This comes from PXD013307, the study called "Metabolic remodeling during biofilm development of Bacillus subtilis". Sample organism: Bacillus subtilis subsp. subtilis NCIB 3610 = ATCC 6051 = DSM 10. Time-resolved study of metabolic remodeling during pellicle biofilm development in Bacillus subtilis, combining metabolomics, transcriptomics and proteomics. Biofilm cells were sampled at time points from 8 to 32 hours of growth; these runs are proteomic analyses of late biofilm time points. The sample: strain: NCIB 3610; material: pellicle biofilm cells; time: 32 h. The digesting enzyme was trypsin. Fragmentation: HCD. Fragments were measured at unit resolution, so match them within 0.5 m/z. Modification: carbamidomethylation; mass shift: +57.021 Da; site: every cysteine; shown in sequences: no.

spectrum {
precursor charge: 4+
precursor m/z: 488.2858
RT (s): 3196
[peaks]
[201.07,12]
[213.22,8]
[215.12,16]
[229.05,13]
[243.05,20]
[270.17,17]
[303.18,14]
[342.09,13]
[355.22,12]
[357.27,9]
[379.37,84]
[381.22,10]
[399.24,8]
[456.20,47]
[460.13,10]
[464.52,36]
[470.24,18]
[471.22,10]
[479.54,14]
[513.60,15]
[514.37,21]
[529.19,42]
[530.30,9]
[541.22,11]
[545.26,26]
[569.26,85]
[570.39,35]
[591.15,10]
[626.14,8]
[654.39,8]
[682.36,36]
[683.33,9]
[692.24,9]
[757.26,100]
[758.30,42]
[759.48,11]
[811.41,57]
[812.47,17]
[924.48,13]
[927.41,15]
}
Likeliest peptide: RAVELLELVGIPMPEKR, high
Modifications: none; Elemental formula: C87H152N24O24S; Monoisotopic mass: 1949.1132 Da; Precursor mass error: +0.5 ppm; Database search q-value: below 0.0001; Protein's organism: Bacillus subtilis; Stretches of unproven order: R1-E4, G10-I11, P12-M13, P14-E15, K16-R17
Annotation: 303.18 -> y2+ | 529.19 -> y4+ | 757.26 -> y6+ | 379.37 -> y6++ | 927.41 -> y8+ | 464.52 -> y8++ | 513.60 -> y9++ | 456.20 -> b4+ | 229.05 -> b4++ | 569.26 -> b5+ | 682.36 -> b6+ | 811.41 -> b7+ | 924.48 -> b8+ | 654.39 -> a6+ | 541.22 -> b10++ or a5+ | 530.30 -> y4+ 13C | 683.33 -> b6+ 13C | 758.30 -> y6+ 13C